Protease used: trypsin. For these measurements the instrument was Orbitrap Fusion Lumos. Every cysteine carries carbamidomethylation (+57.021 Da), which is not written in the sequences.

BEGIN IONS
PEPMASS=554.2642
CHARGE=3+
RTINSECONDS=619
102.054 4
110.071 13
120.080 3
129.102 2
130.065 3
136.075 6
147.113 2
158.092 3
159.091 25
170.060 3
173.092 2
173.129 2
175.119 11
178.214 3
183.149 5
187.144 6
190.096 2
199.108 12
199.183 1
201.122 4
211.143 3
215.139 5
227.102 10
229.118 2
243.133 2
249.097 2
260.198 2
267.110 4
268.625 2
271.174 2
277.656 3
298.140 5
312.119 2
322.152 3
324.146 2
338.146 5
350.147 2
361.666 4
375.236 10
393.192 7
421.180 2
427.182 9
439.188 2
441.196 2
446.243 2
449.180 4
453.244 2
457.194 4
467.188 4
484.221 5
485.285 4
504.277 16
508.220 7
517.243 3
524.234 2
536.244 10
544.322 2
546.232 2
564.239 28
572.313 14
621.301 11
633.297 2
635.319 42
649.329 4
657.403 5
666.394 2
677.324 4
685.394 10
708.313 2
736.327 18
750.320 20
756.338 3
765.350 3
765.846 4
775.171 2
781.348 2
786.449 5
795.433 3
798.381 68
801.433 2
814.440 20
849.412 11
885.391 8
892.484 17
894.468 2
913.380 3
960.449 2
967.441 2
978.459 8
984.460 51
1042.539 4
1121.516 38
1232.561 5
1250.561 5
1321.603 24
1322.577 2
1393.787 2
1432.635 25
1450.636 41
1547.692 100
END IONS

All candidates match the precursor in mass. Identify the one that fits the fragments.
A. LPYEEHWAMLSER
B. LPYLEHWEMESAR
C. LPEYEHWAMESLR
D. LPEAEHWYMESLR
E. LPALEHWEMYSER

D: LPEAEHWYMESLR. b and y ions with a match: 6 for A, 6 for B, 8 for C, 13 for D and 4 for E.

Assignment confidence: confident, 99%
Peak identities:
y1: 175.119
y3: 375.236
y4: 504.277
y5: 635.319
y6: 798.381
y7: 984.460
y8: 1121.516
y9: 1250.561
y10: 1321.603
y11: 1450.636
y12: 1547.692
b2: 211.143
b6: 677.324
y1-NH3: 158.092
y2-NH3: 271.174
y6-NH3: 781.348
y7-NH3: 967.441
y7-NH3 2+: 484.221
y9-H2O: 1232.561
y11-H2O: 1432.635
y12-H2O 2+: 765.350
a2: 183.149
a6: 649.329
internal SL-CO: 173.129
internal PE-CO: 199.108
internal SL: 201.122
internal PE: 227.102
internal EH-H2O: 249.097
internal EH: 267.110
internal PEA: 298.140
internal WY-CO: 322.152
internal HW: 324.146
internal AEH: 338.146
internal WY: 350.147
internal PEAE: 427.182
internal EAEH: 467.188
internal PEAEH: 564.239
internal PEAEHW: 750.320
immonium E: 102.054
immonium H: 110.071
immonium Y: 136.075
immonium W: 159.091
y12-H2O 2+ M+1: 765.846